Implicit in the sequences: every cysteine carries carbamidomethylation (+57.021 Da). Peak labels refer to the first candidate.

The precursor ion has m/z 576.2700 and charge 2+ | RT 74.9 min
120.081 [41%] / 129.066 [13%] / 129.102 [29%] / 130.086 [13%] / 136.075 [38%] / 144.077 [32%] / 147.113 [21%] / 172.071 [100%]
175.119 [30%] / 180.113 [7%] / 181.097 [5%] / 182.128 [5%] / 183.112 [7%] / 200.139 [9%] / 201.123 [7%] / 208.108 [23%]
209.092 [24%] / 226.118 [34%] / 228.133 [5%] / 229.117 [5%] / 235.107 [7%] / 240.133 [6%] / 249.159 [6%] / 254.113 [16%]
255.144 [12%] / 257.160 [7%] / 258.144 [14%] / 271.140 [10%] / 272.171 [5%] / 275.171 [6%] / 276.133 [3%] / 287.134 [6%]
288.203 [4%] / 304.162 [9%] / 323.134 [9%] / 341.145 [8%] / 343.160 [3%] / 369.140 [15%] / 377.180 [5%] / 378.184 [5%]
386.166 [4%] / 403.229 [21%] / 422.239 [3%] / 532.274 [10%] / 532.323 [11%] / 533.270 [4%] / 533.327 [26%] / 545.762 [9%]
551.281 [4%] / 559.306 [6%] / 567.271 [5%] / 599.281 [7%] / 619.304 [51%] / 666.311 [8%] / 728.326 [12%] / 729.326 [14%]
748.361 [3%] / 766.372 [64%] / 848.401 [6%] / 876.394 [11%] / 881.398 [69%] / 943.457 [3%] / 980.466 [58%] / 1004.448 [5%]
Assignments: {"y1": 175.119, "y2": 304.162, "y3": 403.229, "y4": 532.274, "y5": 619.304, "y6": 766.372, "y7": 881.398, "y8": 980.466, "b1": 172.071, "b2": 271.140, "b3": 386.166, "y2-NH3": 287.134, "y6-H2O": 748.361, "b2-NH3": 254.113, "b3-NH3": 369.140, "a1": 144.077, "internal-EV-CO": 201.123, "internal-EV": 229.117, "internal-FS": 235.107, "F immonium": 120.081}
Candidate: [Carbamyl]-QVDFSEVER [85%]; else other [15%]
PTMs: carbamylation on the N-terminus | Monoisotopic mass: 1150.5255 Da | Precursor error: -0.0 ppm | Backbone bonds with an ion: 8 of 8 | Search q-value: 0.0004 | Source protein: Plasminogen activator inhibitor 1 (SERPINE1, P05121) | Precursor neutral mass: 1150.525 Da

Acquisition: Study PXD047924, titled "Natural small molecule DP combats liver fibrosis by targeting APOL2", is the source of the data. The sample was obtained from Homo sapiens. Recorded for this sample: strain: LX-2; material: hepatic stellate cells (live-cell labeling); comparison: 10 µM DP-PT probe versus no-probe control. The digest was prepared with trypsin. Data were collected with HCD fragmentation on Q Exactive.